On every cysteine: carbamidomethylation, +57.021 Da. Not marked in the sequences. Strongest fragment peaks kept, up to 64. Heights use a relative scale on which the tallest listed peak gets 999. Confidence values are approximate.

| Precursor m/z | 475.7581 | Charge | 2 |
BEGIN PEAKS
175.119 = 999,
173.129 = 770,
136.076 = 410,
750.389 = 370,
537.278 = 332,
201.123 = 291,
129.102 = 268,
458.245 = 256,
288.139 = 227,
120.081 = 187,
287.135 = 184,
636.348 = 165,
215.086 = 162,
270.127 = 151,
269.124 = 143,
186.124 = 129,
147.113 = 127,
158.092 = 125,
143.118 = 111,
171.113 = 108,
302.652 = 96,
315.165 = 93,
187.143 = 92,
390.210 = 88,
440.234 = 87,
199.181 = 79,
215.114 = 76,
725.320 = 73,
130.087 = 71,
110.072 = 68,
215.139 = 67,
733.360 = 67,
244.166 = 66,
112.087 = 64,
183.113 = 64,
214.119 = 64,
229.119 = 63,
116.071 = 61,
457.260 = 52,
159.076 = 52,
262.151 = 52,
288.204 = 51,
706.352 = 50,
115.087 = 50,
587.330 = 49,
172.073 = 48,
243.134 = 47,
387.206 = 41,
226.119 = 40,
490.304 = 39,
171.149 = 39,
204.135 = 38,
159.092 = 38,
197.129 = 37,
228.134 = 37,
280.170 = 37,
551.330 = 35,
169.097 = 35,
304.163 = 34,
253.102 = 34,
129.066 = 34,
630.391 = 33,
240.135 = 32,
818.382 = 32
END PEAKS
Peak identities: y1 at 175.119 | a2 at 173.129 | y6 at 750.389 | y4 at 537.278 | b2 at 201.123 | imm F at 120.081 | y5 at 636.348 | internal-NV-CO at 186.124 | y1-NH3 at 158.092 | b3 at 315.165 | y3 at 390.210 | y6-NH3 at 733.360 | imm R-NH3 at 112.087 | b2-H2O at 183.113 | internal-NV at 214.119 | y2 at 262.151 | internal-LN at 228.134
Match: SLNVFQSR
Est. probability: 0.99
Other possibilities: n/a
Explained intensity: 49%
Backbone bonds with an ion: 6 of 7
From protein: Puromycin-sensitive aminopeptidase (LOC100838708, A0A0Q3F8V4)
Location: 371-378
Observed mass: 949.502 Da
Order taken from the database: S1-L2

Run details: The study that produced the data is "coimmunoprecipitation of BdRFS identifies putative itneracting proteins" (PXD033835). The sample was taken from Brachypodium distachyon. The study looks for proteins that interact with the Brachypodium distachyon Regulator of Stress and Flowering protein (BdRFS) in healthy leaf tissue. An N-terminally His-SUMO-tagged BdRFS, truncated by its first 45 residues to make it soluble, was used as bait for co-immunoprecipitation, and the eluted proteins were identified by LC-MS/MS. Sample details: material: leaf; health: healthy; extract: co-immunoprecipitation eluate, in-gel trypsin digest. Digestion: trypsin. Note that the data were acquired on Q Exactive HF with HCD fragmentation.